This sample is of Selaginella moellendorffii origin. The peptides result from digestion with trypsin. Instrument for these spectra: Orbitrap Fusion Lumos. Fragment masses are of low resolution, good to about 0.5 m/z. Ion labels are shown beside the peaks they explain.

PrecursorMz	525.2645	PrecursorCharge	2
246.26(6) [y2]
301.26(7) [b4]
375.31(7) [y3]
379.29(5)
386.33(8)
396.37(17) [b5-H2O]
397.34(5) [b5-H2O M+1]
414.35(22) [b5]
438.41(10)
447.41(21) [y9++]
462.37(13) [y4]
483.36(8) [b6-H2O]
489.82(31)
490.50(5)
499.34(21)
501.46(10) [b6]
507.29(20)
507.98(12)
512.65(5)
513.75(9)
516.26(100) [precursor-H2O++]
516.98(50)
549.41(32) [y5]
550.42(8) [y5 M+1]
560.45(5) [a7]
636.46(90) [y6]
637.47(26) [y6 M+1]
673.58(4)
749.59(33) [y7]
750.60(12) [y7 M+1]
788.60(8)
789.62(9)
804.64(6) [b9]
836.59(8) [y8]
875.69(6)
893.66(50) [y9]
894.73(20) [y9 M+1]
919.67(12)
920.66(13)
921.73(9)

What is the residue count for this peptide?
11 amino acid residues.

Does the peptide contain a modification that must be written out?
No modification to report.

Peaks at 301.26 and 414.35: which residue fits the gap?
Spacing 113.09 -> leucine or isoleucine (L/I), residue mass 113.08.

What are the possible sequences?
  GVGSLSSSEAR, 99%

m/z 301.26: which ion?
m/z 301.26 is labelled b4, which refers to the first 4 residues (GVGS), charge 1+.

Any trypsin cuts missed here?
There are none.

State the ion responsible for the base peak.
m/z 516.26 represents precursor-H2O++, namely the whole peptide after loss of water.